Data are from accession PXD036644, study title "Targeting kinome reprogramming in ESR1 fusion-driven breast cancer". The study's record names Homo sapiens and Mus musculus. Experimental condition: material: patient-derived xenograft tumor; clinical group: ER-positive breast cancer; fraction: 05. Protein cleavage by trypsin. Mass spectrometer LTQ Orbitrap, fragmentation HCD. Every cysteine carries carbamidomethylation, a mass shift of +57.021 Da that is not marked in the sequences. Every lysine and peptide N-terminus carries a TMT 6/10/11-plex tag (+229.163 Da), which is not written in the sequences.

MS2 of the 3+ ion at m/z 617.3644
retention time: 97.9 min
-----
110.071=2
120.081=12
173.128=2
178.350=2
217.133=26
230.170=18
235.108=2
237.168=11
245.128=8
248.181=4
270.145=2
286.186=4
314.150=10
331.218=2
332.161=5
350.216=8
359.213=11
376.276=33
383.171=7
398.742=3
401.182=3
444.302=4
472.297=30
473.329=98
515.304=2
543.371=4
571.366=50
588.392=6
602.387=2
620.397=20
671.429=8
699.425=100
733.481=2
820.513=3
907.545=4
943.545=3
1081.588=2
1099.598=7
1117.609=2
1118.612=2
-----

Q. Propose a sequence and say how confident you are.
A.
  ELVQPFSSLFPK | 0.99

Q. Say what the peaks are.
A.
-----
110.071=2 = unknown
120.081=12 = immonium F
173.128=2 = unknown
178.350=2 = unknown
217.133=26 = int(PF-CO)
230.170=18 = tag ion
235.108=2 = int(FS)
237.168=11 = y2^2
245.128=8 = int(PF)
248.181=4 = unknown
270.145=2 = unknown
286.186=4 = unknown
314.150=10 = int(PFS-H2O)
331.218=2 = a1
332.161=5 = int(PFS)
350.216=8 = unknown
359.213=11 = b1
376.276=33 = y1
383.171=7 = unknown
398.742=3 = unknown
401.182=3 = unknown
444.302=4 = a2
472.297=30 = b2
473.329=98 = y2
515.304=2 = unknown
543.371=4 = a3
571.366=50 = b3
588.392=6 = unknown
602.387=2 = y3-H2O
620.397=20 = y3
671.429=8 = a4
699.425=100 = b4
733.481=2 = y4
820.513=3 = y5
907.545=4 = y6
943.545=3 = b6
1081.588=2 = unknown
1099.598=7 = b8-H2O
1117.609=2 = b8
1118.612=2 = b8 13C
-----

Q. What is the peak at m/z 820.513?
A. The peak at m/z 820.513 belongs to y5, i.e. the last 5 residues (SLFPK), charge 1+.

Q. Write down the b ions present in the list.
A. b1, b2, b3, b4, b6 and b8.

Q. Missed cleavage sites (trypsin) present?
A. None were missed.

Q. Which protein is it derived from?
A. Dipeptidyl peptidase 9 (DPP9, Q86TI2, Homo sapiens), residues 337 to 348; the same sequence is also encoded elsewhere (other genes: 1).